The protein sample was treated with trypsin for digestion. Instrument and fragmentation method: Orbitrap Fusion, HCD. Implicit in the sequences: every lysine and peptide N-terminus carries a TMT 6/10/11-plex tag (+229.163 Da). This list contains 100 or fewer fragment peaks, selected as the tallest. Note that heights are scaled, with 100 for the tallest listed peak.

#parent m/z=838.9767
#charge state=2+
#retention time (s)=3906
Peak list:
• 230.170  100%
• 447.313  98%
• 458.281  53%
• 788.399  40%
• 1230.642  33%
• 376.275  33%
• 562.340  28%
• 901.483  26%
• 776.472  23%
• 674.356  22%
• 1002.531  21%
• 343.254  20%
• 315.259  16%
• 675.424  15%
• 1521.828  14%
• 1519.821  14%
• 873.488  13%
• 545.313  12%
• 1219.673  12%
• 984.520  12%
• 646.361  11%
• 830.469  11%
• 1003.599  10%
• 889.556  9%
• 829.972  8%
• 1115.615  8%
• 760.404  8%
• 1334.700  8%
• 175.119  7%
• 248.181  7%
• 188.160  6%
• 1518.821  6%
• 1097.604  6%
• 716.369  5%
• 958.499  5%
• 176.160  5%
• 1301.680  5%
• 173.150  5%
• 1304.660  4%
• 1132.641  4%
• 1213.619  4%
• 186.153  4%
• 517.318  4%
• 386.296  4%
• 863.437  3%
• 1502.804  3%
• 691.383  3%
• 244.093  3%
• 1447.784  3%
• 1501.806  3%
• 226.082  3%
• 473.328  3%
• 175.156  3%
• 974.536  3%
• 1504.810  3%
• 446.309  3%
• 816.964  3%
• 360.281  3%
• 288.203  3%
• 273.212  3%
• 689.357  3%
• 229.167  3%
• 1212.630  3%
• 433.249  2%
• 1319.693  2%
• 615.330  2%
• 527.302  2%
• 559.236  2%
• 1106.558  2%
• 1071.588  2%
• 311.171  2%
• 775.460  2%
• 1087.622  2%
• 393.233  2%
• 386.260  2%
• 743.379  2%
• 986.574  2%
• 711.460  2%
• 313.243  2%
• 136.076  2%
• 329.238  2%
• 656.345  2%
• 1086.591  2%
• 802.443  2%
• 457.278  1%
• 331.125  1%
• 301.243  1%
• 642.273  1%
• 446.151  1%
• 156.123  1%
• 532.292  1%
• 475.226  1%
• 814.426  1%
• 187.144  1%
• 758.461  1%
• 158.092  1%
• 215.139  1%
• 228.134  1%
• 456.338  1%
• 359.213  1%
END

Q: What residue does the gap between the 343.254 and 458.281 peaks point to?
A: Observed difference: 115.027. Matching residue: aspartate (D). Residue mass: 115.027.

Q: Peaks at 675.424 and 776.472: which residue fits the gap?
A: Between the peaks lies a gap of 101.048, matching threonine (T), for which the residue mass is 101.048.

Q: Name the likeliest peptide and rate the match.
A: LDSENLTIDAK [almost certain]

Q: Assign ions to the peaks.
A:
230.170	tag ion
447.313	y2
458.281	b2
788.399	b5
1230.642	b9
376.275	y1
562.340	y3
901.483	b6
776.472	y5
674.356	b4
1002.531	b7
343.254	b1
315.259	a1
675.424	y4
873.488	a6
545.313	b3
1219.673	y9
984.520	b7-H2O
646.361	a4
830.469	parent-NH3²⁺
1003.599	y7
889.556	y6
829.972	parent-H2O²⁺
1115.615	b8
760.404	a5
1334.700	y10
1097.604	b8-H2O
1301.680	b10
1132.641	y8
1213.619	b9-NH3
517.318	a3
244.093	internal-EN
226.082	internal-EN-H2O
974.536	a7
1212.630	b9-H2O
527.302	b3-H2O
1087.622	a8
986.574	y7-NH3
656.345	b4-H2O
331.125	internal-SEN
446.151	internal-DSEN
187.144	internal-LT-CO
758.461	y5-H2O
215.139	internal-LT
228.134	internal-NL

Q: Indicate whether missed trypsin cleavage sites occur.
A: The peptide contains none.

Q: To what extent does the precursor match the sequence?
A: m/z calculated: 838.9772. Resulting error: -0.6 ppm.